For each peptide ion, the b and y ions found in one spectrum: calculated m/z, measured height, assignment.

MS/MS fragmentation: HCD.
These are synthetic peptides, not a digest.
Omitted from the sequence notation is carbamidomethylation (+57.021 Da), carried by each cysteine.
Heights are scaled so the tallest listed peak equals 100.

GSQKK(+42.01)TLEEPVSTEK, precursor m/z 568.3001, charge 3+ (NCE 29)
145.061[6.0] <b2>
147.113[5.0] <y1>
276.155[2.0] <y2>
330.682[49.0] <y6^2>
336.687[10.0] <b6^2>
377.203[7.0] <y3>
393.229[7.0] <b7^2>
401.214[3.0] <b4>
457.751[8.0] <b8^2>
464.235[29.0] <y4>
522.272[5.0] <b9^2>
563.304[11.0] <y5>
571.320[8.0] <b5>
660.356[100.0] <y6>
672.367[24.0] <b6>
715.891[4.0] <y12^2>
779.920[2.0] <y13^2>
785.452[12.0] <b7>
789.399[24.0] <y7>
914.494[8.0] <b8>
918.441[34.0] <y8>
1031.526[5.0] <y9>
1043.537[6.0] <b9>
1132.573[1.0] <y10>

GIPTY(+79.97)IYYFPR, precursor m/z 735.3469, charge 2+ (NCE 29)
171.113[3.0] <b2>
175.119[1.0] <y1>
272.172[4.0] <y2>
419.240[5.0] <y3>
582.303[4.0] <y4>
650.294[100.0] <y9^2>
745.367[5.0] <y5>
858.451[4.0] <y6>
1101.480[6.0] <y7>
1202.528[4.0] <y8>
1299.581[5.0] <y9>

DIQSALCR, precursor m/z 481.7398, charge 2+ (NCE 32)
175.119[15.0] <y1>
229.118[21.0] <b2>
260.139[3.0] <y4^2>
335.150[24.0] <y2>
357.177[7.0] <b3>
367.684[3.0] <y6^2>
444.209[1.0] <b4>
448.234[27.0] <y3>
519.271[29.0] <y4>
606.303[100.0] <y5>
628.330[1.0] <b6>
734.361[86.0] <y6>